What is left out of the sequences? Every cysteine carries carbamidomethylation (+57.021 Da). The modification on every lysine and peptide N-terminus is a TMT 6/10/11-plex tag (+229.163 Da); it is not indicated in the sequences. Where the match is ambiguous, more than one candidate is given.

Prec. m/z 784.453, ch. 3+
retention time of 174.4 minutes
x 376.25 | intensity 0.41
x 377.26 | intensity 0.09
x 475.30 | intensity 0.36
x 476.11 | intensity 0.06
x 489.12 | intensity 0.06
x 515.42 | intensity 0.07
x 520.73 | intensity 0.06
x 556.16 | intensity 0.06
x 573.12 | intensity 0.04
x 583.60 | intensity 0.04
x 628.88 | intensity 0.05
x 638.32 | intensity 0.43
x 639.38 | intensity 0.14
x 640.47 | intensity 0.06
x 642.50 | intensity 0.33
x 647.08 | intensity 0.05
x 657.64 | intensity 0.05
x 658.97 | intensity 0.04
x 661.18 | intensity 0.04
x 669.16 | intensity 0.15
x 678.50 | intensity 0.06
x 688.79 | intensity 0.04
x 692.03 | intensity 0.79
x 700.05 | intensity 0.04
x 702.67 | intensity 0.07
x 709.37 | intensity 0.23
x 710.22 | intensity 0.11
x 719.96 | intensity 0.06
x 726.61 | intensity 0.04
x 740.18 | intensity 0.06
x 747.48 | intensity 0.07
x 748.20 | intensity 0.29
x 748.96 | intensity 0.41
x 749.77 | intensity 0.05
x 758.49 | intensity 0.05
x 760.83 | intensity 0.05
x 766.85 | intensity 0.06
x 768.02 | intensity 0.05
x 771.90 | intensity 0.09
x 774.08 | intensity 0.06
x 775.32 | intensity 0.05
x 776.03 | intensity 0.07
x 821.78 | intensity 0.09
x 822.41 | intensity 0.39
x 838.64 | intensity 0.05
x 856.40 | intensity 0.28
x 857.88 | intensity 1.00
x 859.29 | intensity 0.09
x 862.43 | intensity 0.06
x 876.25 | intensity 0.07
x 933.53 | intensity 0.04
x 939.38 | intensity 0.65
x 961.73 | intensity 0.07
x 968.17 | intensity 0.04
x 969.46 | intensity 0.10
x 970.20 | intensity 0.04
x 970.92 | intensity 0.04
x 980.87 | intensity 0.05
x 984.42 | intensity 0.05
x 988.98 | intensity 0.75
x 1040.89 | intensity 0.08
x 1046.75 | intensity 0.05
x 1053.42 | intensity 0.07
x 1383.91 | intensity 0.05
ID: GDLPPIFAADGVIFAYVK (prob. 99%)
Modified residues: only the fixed ones
Calculated mass: 2350.3343 Da
Intensity explained: 63%
Bonds covered: 5 of 17
Peak annotations: {"y1": 376.25, "y1 iso1": 377.26, "y2": 475.30, "y2 iso1": 476.11, "y3": 638.32, "y3 iso1": 639.38, "b11 2+": 642.50, "y11 2+ or b12 2+": 692.03, "y4 or b5": 709.37, "b13 2+": 748.20, "y13 2+ or b14 2+": 821.78, "y5": 856.40, "b15 2+": 857.88, "b16 2+": 939.38, "b7 or y6": 969.46, "b17 2+": 988.98}

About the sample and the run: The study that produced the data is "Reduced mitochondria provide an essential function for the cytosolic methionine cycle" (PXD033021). In terms of species, the sample is from Paratrimastix pyriformis. Sample conditions: material: cells; tmt channels: differential centrifugation subcellular fractions (LOPIT). Proteolysis was carried out with trypsin. The instrument in this experiment was Orbitrap Fusion; ions were fragmented by CID. Fragment tolerance: 0.5 m/z.